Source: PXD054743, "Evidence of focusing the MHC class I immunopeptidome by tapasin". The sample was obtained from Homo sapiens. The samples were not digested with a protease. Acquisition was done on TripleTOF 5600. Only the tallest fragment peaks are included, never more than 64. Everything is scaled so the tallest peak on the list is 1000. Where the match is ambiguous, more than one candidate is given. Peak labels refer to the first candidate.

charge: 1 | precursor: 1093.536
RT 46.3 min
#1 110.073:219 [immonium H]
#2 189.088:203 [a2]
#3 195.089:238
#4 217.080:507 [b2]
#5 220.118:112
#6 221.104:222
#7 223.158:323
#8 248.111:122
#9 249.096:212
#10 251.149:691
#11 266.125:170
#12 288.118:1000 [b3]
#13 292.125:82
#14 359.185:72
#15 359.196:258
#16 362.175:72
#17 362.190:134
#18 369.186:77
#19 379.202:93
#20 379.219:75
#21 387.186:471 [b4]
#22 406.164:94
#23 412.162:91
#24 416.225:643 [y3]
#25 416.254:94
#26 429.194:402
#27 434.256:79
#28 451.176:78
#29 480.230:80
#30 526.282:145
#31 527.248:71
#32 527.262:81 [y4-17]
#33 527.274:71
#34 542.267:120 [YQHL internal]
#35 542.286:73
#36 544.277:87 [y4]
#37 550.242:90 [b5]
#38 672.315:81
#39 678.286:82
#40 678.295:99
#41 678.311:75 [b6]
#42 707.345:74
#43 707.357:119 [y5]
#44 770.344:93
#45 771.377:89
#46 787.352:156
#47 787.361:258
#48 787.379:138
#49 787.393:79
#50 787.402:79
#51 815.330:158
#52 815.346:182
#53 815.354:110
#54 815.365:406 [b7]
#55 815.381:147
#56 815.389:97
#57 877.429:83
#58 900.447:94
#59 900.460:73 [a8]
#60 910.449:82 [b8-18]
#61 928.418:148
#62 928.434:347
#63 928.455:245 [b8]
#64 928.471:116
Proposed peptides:
#1 SEAVYQHLF | good
Mods: none; Elemental formula: C51H72N12O15; Share of listed intensity explained: 39%; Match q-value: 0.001; Source protein: AP-5 complex subunit zeta-1 (AP5Z1, O43299); Location: 385-393